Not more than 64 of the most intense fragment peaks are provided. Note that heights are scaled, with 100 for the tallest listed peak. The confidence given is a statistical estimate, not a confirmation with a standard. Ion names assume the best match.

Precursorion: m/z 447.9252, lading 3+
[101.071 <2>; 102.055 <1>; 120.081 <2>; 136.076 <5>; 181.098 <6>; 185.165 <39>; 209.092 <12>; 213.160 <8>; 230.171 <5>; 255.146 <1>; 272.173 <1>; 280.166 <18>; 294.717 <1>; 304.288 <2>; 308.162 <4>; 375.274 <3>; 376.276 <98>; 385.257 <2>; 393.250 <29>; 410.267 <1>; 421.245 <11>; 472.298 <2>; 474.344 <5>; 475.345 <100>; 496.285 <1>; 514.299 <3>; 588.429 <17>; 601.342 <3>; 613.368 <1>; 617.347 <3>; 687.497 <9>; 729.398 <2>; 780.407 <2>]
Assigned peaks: 272.173 = y2 +PR, 385.257 = y3 +L, 514.299 = y4 +E, 613.368 = y5 +V, 472.298 = b2 +(tmt)-EL, 601.342 = b3 +E, 729.398 = b4 +Q, 255.146 = y2-NH3, 496.285 = y4-H2O, 101.071 = immonium Q, 102.055 = immonium E, 230.171 = intact tag
Proposed peptide: (tmt)-ELEQVELPR
Match confidence: high, 90%
Mods: a TMT 6/10/11-plex tag on the N-terminus | Chemical formula: C56[13C]4H101N14[15N]O19 | Monoisotopic mass: 1340.7503 Da | Precursor mass error: +2.6 ppm | Share of listed intensity explained: 6% | Backbone bonds with an ion: 6 of 8 | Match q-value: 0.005 | Protein match: Out at first protein homolog (Oaf, Q6AYE5) | Taxon: Rattus norvegicus | Neutral mass: 1340.754 Da | Residues whose order the peaks leave open: E1-L2, P8-R9

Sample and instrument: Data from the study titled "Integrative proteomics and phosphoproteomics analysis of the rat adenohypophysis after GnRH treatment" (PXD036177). Organism of origin: Rattus norvegicus. Sample conditions: material: adenohypophysis; multiplexed conditions: negative control and GnRH (gonadorelin) treated. Enzyme used for proteolysis: trypsin. The measurements used Q Exactive HF as the mass spectrometer and HCD for fragmentation.